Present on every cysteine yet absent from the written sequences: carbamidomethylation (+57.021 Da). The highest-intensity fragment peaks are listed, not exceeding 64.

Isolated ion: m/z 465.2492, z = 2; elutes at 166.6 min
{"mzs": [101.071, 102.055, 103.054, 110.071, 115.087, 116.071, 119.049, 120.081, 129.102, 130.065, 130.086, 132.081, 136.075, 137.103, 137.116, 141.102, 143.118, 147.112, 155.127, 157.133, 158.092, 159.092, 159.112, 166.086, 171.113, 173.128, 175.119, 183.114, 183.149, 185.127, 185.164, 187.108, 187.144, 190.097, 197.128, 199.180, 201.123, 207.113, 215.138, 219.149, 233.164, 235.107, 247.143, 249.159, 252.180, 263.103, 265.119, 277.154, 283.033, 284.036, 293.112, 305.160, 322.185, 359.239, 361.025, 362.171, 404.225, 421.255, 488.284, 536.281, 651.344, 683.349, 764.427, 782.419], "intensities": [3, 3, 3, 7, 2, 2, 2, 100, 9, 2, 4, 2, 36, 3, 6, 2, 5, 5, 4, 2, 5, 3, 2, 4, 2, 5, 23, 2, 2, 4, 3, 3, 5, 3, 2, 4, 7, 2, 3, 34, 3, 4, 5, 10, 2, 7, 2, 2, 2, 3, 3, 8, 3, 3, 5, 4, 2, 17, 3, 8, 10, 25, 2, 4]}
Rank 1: FVFDVFR, probability 99%
Mods: none; Calculated mass: 928.4807 Da; Species: Homo sapiens; Measured neutral mass: 928.484 Da
Peak identities: 120.081 immonium F; 158.092 y1-NH3; 175.119 y1; 219.149 a2; 235.107 int. FD-CO; 247.143 b2; 263.103 int. FD; 305.160 y2-NH3; 322.185 y2; 362.171 int. VFD; 404.225 y3-NH3; 421.255 y3; 536.281 y4; 683.349 y5; 782.419 y6

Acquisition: Organism(s): Homo sapiens. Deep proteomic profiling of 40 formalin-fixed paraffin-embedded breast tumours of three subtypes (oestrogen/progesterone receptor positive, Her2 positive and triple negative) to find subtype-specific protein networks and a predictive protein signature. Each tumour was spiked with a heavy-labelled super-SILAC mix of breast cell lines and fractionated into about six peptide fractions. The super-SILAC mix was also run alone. Experimental condition: material: breast tumour tissue (FFPE) spiked with super-SILAC mix. Protein cleavage by trypsin. How were the ions fragmented? By HCD.